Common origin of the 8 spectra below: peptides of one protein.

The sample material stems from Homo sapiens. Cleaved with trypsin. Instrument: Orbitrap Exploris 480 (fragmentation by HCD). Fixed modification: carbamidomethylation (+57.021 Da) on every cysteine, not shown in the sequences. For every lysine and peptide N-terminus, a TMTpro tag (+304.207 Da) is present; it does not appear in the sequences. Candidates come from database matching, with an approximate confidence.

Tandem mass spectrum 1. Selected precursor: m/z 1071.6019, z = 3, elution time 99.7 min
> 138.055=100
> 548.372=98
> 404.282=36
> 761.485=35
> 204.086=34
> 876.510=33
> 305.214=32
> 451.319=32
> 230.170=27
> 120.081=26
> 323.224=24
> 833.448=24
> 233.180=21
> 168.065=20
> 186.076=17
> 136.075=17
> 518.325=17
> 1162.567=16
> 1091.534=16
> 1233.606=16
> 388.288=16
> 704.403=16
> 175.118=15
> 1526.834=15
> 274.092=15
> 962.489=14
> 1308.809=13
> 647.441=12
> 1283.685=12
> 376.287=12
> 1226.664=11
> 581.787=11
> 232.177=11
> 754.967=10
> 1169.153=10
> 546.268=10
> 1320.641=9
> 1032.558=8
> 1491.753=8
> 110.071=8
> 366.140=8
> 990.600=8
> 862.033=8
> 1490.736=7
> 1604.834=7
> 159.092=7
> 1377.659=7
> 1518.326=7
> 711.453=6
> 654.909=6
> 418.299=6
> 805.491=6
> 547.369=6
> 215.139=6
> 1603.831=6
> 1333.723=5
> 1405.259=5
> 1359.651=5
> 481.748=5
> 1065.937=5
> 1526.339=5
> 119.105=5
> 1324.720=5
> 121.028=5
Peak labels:
| m/z | ion |
|---|---|
| 159.092 | W immonium |
| 215.139 | internal-LT |
| 305.214 | intact tag |
| 376.287 | a1 |
| 404.282 | b1 |
| 451.319 | y1 |
| 518.325 | b2 |
| 548.372 | y2 |
| 647.441 | y3 |
| 654.909 | y6^2+ |
| 704.403 | b3 |
| 711.453 | y7^2+ |
| 754.967 | y8^2+ |
| 761.485 | y4 |
| 805.491 | y9^2+ |
| 833.448 | b4 |
| 862.033 | y10^2+ |
| 876.510 | y5 |
| 962.489 | b5 |
| 990.600 | y13^2+ |
| 1065.937 | precursor-NH3^3+ |
| 1091.534 | b6 |
| 1162.567 | b7 |
| 1169.153 | b16^2+ |
| 1226.664 | b17^2+ |
| 1233.606 | b8 |
| 1283.685 | b18^2+ |
| 1308.809 | y6 |
| 1320.641 | b9 |
| 1359.651 | b10-H2O |
| 1377.659 | b10 |
| 1405.259 | y20^2+ |
| 1490.736 | b11 |
| 1491.753 | b11 isotope |
| 1603.831 | b12 |
| 1604.834 | b12 isotope |
Call: VNWEEEAASGLLTSLKDNVPK
Conf.: 99%

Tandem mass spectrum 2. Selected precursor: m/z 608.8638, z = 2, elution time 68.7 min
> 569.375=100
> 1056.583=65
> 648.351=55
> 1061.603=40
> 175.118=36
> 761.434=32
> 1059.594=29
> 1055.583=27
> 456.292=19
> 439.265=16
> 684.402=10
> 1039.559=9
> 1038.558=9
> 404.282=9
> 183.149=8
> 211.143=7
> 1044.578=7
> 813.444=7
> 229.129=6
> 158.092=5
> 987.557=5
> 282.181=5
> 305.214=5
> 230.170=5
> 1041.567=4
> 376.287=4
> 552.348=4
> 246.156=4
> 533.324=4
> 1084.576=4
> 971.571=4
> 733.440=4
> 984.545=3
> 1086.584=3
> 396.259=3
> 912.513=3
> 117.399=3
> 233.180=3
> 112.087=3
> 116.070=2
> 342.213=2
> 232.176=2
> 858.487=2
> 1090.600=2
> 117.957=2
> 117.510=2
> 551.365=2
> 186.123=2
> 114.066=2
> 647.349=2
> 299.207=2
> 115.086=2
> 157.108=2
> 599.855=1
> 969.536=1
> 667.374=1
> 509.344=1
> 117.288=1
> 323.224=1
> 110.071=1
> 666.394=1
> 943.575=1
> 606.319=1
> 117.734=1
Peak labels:
| m/z | ion |
|---|---|
| 112.087 | R-NH3 immonium |
| 157.108 | y1-H2O |
| 158.092 | y1-NH3 |
| 175.118 | y1 |
| 183.149 | internal-IP-CO |
| 211.143 | internal-IP |
| 229.129 | y2-NH3 |
| 246.156 | y2 |
| 282.181 | internal-PLA |
| 305.214 | intact tag |
| 342.213 | y3-NH3 |
| 376.287 | a1 |
| 404.282 | b1 |
| 439.265 | y4-NH3 |
| 456.292 | y4 |
| 533.324 | b2 |
| 552.348 | y5-NH3 |
| 569.375 | y5 |
| 599.855 | precursor-H2O^2+ |
| 648.351 | b3 |
| 666.394 | y6-H2O |
| 667.374 | y6-NH3 |
| 684.402 | y6 |
| 733.440 | a4 |
| 761.434 | b4 |
| 813.444 | y7 |
| 858.487 | b5 |
| 943.575 | a6 |
| 971.571 | b6 |
Call: VEDIPLAR
Conf.: 99%

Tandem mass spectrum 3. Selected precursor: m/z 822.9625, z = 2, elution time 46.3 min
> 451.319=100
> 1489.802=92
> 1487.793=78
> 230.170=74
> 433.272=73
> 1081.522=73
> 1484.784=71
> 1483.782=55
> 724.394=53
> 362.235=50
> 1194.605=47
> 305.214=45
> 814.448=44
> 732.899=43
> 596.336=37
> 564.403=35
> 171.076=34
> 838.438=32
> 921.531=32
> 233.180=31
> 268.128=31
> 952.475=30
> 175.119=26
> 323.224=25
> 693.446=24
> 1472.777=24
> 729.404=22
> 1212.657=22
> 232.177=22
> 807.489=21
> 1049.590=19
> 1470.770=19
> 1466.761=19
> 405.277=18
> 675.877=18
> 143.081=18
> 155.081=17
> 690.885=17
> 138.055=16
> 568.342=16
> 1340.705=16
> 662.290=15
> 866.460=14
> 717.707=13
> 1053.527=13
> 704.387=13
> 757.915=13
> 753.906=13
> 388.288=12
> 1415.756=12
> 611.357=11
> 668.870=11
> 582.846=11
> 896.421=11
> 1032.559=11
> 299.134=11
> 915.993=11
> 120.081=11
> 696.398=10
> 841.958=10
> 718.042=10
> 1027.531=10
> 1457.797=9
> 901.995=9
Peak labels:
| m/z | ion |
|---|---|
| 305.214 | intact tag |
| 362.235 | b1 |
| 405.277 | a2 |
| 433.272 | b2 |
| 451.319 | y1 |
| 564.403 | y2 |
| 568.342 | a3 |
| 596.336 | b3 |
| 693.446 | y3 |
| 696.398 | a4 |
| 724.394 | b4 |
| 807.489 | y4 |
| 814.448 | precursor-NH3^2+ |
| 838.438 | b5 |
| 921.531 | y5 |
| 952.475 | b6 |
| 1032.559 | y6-NH3 |
| 1049.590 | y6 |
| 1053.527 | a7 |
| 1081.522 | b7 |
| 1194.605 | b8 |
| 1212.657 | y7 |
Call: GAYQNNEIK
Conf.: 99%

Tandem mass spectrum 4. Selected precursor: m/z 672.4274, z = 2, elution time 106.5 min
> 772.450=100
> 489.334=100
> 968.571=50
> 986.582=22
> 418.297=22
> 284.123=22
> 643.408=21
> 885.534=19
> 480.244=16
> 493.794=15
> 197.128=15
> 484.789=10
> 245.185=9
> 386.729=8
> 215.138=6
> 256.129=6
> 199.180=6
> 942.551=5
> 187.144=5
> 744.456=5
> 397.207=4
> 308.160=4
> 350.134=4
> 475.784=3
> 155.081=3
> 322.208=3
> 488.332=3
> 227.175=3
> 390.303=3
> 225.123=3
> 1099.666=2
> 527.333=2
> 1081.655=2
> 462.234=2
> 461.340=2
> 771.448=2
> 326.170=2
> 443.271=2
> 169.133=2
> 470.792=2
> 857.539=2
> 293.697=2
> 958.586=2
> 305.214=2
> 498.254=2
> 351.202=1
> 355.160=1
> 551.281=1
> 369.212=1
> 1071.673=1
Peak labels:
| m/z | ion |
|---|---|
| 155.081 | internal-PG |
| 187.144 | internal-LT-CO |
| 197.128 | internal-LT-H2O |
| 215.138 | internal-LT |
| 227.175 | y2-H2O |
| 245.185 | y2 |
| 284.123 | internal-PGE |
| 305.214 | intact tag |
| 355.160 | internal-APGE |
| 390.303 | a1 |
| 397.207 | internal-PGEL |
| 418.297 | b1 |
| 461.340 | a2 |
| 489.334 | b2 |
| 498.254 | internal-PGELT |
| 643.408 | b4 |
| 744.456 | a5 |
| 772.450 | b5 |
| 857.539 | a6 |
| 885.534 | b6 |
| 958.586 | a7 |
| 968.571 | b7-H2O |
| 986.582 | b7 |
| 1071.673 | a8 |
| 1081.655 | b8-H2O |
| 1099.666 | b8 |
Call: LAPGELTIIL
Conf.: 99%

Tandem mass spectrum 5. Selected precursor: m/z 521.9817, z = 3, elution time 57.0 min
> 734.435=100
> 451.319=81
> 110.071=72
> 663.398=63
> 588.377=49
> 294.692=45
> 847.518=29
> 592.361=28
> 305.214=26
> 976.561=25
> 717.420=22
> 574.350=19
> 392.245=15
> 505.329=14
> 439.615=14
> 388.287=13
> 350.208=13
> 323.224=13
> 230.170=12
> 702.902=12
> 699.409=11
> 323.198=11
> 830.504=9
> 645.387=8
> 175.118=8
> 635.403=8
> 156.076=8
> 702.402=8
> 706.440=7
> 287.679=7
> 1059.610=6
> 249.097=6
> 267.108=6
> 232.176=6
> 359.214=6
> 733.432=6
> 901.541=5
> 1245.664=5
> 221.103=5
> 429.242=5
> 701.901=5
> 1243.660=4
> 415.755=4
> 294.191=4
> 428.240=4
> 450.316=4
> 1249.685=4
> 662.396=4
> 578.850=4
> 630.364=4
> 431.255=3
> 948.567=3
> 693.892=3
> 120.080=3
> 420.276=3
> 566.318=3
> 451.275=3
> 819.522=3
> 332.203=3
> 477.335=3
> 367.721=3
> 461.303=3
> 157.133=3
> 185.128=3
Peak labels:
| m/z | ion |
|---|---|
| 110.071 | H immonium |
| 157.133 | internal-AL-CO |
| 185.128 | internal-AL |
| 249.097 | internal-EH-H2O |
| 267.108 | internal-EH |
| 294.692 | y2^2+ |
| 305.214 | intact tag |
| 350.208 | y3-H2O^2+ |
| 359.214 | y3^2+ |
| 392.245 | b1 |
| 415.755 | y4^2+ |
| 451.275 | y5^2+ |
| 451.319 | y1 |
| 477.335 | a2 |
| 505.329 | b2 |
| 574.350 | b3-H2O |
| 588.377 | y2 |
| 592.361 | b3 |
| 635.403 | a4 |
| 645.387 | b4-H2O |
| 663.398 | b4 |
| 699.409 | y3-H2O |
| 706.440 | a5 |
| 717.420 | y3 |
| 734.435 | b5 |
| 819.522 | a6 |
| 830.504 | y4 |
| 847.518 | b6 |
| 901.541 | y5 |
| 948.567 | a7 |
| 976.561 | b7 |
| 1059.610 | y7 |
Call: SISAALEHK
Conf.: 99%

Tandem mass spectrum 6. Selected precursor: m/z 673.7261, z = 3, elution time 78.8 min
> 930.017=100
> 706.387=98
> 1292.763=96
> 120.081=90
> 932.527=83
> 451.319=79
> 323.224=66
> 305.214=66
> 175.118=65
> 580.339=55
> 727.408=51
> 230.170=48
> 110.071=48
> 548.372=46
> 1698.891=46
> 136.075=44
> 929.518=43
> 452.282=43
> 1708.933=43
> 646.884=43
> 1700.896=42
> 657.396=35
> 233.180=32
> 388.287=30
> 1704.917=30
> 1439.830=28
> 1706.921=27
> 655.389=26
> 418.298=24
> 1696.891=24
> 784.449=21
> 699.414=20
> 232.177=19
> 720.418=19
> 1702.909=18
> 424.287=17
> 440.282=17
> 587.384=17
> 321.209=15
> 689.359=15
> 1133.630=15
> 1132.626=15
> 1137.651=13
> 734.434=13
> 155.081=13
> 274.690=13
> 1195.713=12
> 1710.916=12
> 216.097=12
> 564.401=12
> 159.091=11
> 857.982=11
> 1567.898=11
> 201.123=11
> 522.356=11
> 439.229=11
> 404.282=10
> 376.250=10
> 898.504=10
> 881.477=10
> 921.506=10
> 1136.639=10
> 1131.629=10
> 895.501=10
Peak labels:
| m/z | ion |
|---|---|
| 120.081 | F immonium |
| 136.075 | Y immonium |
| 175.118 | y1 |
| 305.214 | intact tag |
| 424.287 | a1 |
| 439.229 | y3 |
| 452.282 | b1 |
| 580.339 | b2 |
| 587.384 | internal-PGK |
| 646.884 | y9^2+ |
| 657.396 | b6^2+ |
| 689.359 | y6-NH3 |
| 699.414 | a3 |
| 706.387 | y6 |
| 720.418 | y10^2+ |
| 727.408 | b3 |
| 734.434 | b8^2+ |
| 784.449 | y11^2+ |
| 881.477 | b5 |
| 1195.713 | y8 |
| 1292.763 | y9 |
| 1439.830 | y10 |
| 1567.898 | y11 |
Call: FQFPGKPGIYTR
Conf.: 99%

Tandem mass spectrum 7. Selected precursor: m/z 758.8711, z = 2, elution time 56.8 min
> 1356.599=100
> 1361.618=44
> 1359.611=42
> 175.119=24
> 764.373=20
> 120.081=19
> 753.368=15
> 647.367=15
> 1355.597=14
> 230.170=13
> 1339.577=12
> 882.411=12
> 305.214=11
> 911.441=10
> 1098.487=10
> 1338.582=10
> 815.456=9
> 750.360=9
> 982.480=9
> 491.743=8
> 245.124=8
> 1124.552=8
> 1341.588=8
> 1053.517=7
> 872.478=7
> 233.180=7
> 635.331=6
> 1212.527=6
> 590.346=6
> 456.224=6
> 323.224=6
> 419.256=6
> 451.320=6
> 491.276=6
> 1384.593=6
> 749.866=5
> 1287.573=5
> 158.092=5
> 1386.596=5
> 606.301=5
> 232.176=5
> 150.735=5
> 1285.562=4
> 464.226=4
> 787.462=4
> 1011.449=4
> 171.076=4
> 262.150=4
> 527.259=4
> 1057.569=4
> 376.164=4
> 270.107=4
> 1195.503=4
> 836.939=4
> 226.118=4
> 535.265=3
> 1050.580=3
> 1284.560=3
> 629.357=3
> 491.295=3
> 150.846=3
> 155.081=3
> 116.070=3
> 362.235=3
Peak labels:
| m/z | ion |
|---|---|
| 120.081 | F immonium |
| 158.092 | y1-NH3 |
| 175.119 | y1 |
| 245.124 | y2-NH3 |
| 262.150 | y2 |
| 305.214 | intact tag |
| 376.164 | y3-NH3 |
| 419.256 | b1 |
| 464.226 | y4 |
| 535.265 | y5 |
| 606.301 | y6 |
| 635.331 | b3 |
| 749.866 | precursor-H2O^2+ |
| 750.360 | precursor-NH3^2+ |
| 753.368 | y7 |
| 764.373 | b4 |
| 882.411 | y8 |
| 911.441 | b5 |
| 982.480 | b6 |
| 1011.449 | y9 |
| 1053.517 | b7 |
| 1098.487 | y10 |
| 1124.552 | b8 |
Call: NSEEFAAAMSR
Conf.: 99%

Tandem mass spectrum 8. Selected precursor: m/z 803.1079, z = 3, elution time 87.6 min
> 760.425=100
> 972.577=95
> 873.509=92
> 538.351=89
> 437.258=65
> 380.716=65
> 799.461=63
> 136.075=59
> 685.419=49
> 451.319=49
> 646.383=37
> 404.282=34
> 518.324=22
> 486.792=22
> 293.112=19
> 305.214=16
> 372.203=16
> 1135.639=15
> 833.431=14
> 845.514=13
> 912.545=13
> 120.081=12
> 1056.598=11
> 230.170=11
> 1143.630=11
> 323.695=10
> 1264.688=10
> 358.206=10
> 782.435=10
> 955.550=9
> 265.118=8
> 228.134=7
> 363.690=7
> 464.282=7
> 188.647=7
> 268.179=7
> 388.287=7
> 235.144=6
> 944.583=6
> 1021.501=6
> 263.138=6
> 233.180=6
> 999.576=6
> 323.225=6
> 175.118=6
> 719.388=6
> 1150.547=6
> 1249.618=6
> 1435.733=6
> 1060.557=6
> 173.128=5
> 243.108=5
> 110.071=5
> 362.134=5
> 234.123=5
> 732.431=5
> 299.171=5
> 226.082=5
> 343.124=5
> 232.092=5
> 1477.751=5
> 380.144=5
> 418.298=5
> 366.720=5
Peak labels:
| m/z | ion |
|---|---|
| 120.081 | F immonium |
| 136.075 | Y immonium |
| 228.134 | internal-NL |
| 232.092 | internal-SGS |
| 235.144 | internal-VY-CO |
| 243.108 | internal-NQ |
| 263.138 | internal-VY |
| 265.118 | internal-YE-CO |
| 293.112 | internal-YE |
| 305.214 | intact tag |
| 362.134 | internal-YES-H2O |
| 380.144 | internal-YES |
| 404.282 | b1 |
| 451.319 | y1 |
| 518.324 | b2 |
| 538.351 | y2 |
| 646.383 | b3 |
| 685.419 | y3 |
| 732.431 | a4 |
| 760.425 | b4 |
| 782.435 | y4-NH3 |
| 799.461 | y4 |
| 845.514 | a5 |
| 873.509 | b5 |
| 912.545 | y5 |
| 944.583 | a6 |
| 955.550 | b6-NH3 |
| 972.577 | b6 |
| 999.576 | y6 |
| 1056.598 | y7 |
| 1135.639 | b7 |
| 1143.630 | y8 |
| 1264.688 | b8 |
| 1435.733 | y10 |
| 1477.751 | b11-H2O |
Call: VNQNLVYESGSLNFSK
Conf.: 99%

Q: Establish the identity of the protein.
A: Apolipoprotein B-100 (APOB, P04114).